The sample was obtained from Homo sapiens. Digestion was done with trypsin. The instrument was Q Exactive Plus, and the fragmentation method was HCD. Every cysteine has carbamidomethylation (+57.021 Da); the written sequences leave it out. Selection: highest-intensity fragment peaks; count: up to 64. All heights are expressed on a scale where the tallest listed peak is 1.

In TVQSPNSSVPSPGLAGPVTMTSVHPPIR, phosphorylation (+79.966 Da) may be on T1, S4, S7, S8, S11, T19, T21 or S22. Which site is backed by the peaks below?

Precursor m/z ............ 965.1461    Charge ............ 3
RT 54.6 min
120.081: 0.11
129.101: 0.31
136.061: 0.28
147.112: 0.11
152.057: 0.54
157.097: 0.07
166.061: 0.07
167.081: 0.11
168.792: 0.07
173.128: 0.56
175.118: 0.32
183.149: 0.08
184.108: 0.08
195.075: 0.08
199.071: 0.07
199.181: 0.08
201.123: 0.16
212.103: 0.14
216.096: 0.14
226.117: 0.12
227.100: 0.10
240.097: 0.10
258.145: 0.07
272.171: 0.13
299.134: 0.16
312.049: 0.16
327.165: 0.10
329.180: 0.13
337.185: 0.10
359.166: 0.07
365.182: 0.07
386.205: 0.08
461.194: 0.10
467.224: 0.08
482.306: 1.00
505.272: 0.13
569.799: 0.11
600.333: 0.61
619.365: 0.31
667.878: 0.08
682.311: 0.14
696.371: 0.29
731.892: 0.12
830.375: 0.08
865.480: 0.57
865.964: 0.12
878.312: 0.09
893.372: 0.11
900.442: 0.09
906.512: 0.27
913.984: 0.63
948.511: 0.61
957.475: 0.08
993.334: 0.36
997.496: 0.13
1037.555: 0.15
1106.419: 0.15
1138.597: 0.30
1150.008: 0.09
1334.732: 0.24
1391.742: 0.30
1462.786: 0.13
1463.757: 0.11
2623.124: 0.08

Take b9 at 900.442 and b10 at 997.496: this evidence fits S11 and not S8. For b9 at 900.442 and b10 at 997.496, S11 gives a match and placement on S7 gives none. b9 at 900.442 and b10 at 997.496 will fit S11 but will not fit S4. The modification is on S11: TVQSPNSSVPS(ph)PGLAGPVTMTSVHPPIR.

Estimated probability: 98%
Assigned peaks: 175.12 = y1 +R; 482.31 = y4 +PPI; 619.37 = y5 +H; 906.51 = y8 +TSV; 1037.56 = y9 +M; 1138.60 = y10 +T; 569.80 = y10(2+); 1334.73 = y12 +PV; 1391.74 = y13 +G; 696.37 = y13(2+); 1462.79 = y14 +A; 731.89 = y14(2+); 865.48 = y17(2+) +PGL; 201.12 = b2 +TV; 329.18 = b3 +Q; 900.44 = b9; 997.50 = b10 +P; 948.51 = y19-H3PO4(2+); 173.13 = a2; 184.11 = int PN-CO; 212.10 = int PN; 216.10 = int QS; 226.12 = int AGP; 299.13 = int SPN